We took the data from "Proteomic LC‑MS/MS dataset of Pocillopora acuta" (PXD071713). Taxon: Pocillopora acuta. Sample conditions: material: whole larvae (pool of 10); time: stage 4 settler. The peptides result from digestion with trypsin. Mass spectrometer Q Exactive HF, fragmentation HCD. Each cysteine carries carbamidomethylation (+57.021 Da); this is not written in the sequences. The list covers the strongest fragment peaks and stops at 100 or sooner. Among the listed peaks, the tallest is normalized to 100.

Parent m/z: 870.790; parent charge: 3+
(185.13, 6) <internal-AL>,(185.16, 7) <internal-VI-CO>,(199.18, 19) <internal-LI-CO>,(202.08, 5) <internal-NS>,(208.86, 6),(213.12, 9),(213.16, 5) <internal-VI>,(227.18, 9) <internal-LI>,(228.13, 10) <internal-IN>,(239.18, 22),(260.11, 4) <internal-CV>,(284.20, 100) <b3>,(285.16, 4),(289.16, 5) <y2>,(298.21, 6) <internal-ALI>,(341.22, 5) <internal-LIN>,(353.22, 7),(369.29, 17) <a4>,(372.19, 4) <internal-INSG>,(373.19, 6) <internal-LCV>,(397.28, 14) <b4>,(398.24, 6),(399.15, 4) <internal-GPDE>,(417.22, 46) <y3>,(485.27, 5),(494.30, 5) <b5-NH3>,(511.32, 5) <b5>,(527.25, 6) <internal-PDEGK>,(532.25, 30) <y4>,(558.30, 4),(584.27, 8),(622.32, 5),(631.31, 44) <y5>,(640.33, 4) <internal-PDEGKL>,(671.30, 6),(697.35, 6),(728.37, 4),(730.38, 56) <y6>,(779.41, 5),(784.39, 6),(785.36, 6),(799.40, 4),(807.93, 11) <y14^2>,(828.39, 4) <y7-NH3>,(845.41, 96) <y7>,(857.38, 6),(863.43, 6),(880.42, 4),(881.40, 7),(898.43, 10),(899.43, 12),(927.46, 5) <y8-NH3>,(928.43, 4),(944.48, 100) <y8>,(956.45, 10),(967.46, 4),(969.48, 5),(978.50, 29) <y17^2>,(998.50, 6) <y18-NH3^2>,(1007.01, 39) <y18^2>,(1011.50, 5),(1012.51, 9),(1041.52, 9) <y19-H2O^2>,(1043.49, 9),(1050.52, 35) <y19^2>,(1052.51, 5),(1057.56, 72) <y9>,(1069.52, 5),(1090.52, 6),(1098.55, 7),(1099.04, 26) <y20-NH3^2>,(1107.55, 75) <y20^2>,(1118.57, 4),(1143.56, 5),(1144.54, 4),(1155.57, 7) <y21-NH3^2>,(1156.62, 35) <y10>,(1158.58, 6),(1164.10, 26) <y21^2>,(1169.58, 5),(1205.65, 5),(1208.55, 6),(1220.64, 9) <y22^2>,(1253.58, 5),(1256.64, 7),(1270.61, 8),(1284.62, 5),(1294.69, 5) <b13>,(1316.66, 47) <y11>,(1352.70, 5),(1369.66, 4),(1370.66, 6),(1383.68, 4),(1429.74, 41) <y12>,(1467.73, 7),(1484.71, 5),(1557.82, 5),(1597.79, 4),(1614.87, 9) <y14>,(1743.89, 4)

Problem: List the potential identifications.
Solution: VALINSGPDEGKLCVIVDVVDQNR - confident, 99%

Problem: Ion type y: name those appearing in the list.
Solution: y2, y3, y4, y5, y6, y7, y8, y9, y10, y11, y12, y14, y17, y18, y19, y20, y21 and y22.